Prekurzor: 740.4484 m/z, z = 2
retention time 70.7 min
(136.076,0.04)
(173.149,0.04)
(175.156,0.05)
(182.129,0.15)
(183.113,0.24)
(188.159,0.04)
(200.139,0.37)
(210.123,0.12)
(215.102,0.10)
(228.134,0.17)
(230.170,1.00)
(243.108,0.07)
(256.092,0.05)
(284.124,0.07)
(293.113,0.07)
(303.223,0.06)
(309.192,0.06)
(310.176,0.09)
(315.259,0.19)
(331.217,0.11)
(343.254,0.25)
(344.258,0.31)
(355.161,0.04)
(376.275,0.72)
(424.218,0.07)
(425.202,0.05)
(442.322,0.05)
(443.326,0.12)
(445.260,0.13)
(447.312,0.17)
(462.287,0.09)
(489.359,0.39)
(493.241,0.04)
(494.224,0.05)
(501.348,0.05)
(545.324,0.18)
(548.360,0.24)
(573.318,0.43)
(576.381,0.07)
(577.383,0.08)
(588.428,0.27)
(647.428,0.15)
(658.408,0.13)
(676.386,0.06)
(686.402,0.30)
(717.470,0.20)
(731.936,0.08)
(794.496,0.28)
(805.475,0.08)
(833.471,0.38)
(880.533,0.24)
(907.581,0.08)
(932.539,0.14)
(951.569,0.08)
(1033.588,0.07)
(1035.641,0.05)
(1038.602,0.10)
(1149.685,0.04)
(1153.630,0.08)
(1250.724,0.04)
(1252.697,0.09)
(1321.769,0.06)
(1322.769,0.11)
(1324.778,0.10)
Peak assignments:
376.275  y(1)
447.312  y(2)
548.360  y(3)
647.428  y(4)
794.496  y(5)
907.581  y(6)
1035.641  y(7)
1149.685  y(8)
331.217  b(1)
445.260  b(2)
573.318  b(3)
686.402  b(4)
833.471  b(5)
932.539  b(6)
1033.588  b(7)
303.223  a(1)
545.324  a(3)
658.408  a(4)
805.475  a(5)
731.936  p-NH3²⁺
230.170  cleaved tag
Top hit: (+229.16)-TNQIFVTAK(+229.16)
Confidence: very strong, 99%
Modified residues: a TMT 6/10/11-plex tag on the N-terminus and a TMT 6/10/11-plex tag on K9
Elemental formula: C62[13C]8H116N14[15N]2O18
Share of listed intensity explained: 49%
Backbone bonds with an ion: 8 of 8
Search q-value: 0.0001
Protein's organism: Mus musculus

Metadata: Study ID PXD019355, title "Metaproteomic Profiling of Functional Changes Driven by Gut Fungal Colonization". The specimen is from Mus musculus. Conditions of this sample: material: jejunal tissue. The peptides come from proteins digested with trypsin. MS/MS on Orbitrap Fusion Lumos, fragmentation by HCD.